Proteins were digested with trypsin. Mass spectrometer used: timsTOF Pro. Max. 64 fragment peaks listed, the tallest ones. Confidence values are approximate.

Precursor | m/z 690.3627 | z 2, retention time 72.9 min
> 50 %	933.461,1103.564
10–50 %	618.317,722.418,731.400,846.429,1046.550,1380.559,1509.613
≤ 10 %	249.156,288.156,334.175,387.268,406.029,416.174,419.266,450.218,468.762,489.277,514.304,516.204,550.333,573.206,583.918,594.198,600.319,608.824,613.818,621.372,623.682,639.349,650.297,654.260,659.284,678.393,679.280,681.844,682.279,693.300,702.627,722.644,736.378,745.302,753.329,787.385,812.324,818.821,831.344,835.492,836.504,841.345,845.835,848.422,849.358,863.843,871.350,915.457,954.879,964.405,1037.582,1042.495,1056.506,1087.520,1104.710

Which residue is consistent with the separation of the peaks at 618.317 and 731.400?
The interval measures 113.083 and matches leucine or isoleucine (L/I), residue mass 113.084.

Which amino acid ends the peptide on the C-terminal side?
That is arginine (R).

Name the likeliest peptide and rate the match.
{"YIGISDLENSLR": 0.99}

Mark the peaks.
1103.564: y10
933.461: y8
731.400: y6
618.317: y5
1046.550: y9
846.429: y7
249.156: a2
334.175: b3
489.277: y4
608.824: y11²⁺
681.844: p-NH3²⁺
915.457: y8-H2O

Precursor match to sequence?
Calculation gives m/z 690.3619, hence an error of +1.2 ppm.